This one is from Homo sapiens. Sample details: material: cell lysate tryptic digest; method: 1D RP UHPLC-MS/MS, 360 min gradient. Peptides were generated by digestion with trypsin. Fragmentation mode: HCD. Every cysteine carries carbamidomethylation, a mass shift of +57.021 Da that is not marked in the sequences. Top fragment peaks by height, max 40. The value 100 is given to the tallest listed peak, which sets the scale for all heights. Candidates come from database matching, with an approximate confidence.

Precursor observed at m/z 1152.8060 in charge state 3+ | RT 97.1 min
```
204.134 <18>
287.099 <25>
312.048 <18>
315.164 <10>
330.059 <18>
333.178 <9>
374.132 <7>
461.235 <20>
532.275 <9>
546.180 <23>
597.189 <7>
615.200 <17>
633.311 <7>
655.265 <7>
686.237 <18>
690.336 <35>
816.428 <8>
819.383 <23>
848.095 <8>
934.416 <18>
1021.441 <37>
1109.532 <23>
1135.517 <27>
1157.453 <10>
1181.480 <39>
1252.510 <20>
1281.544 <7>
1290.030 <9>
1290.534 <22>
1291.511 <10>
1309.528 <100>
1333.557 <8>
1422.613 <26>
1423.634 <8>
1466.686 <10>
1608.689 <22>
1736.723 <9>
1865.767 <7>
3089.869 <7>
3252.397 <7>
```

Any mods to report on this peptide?
Yes; carbamylation on the N-terminus.

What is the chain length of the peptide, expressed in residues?
34 amino acid residues.

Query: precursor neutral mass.
Using (m/z − 1.00728) × 3, the mass is 3455.396 Da.

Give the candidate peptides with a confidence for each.
(carb)-EGGGDSSASSPTEEEQEQGEIGACSDEGTAQEGK 99%

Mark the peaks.
204.134 y2, 333.178 y3, 461.235 y4, 532.275 y5, 633.311 y6, 690.336 y7, 819.383 y8, 934.416 y9, 1021.441 y10, 1181.480 y11, 1252.510 y12, 1309.528 y13, 655.265 y13^2, 1422.613 y14, 1608.689 y16, 1736.723 y17, 1865.767 y18, 1290.030 y24^2, 1333.557 y25^2, 287.099 b3, 546.180 b6, 315.164 y3-H2O, 1291.511 y13-H2O, 1281.544 y24-NH3^2, 615.200 b7-H2O, 686.237 b8-H2O, 1290.534 y24^2 M+1

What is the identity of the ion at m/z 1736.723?
For m/z 1736.723, the assignment is y17: the last 17 residues (QGEIGACSDEGTAQEGK), charge 1+.

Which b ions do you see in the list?
b3 and b6.

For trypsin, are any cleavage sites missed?
The peptide contains none.

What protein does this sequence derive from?
MARCKS-related protein (MARCKSL1, P49006), residues 111 to 144.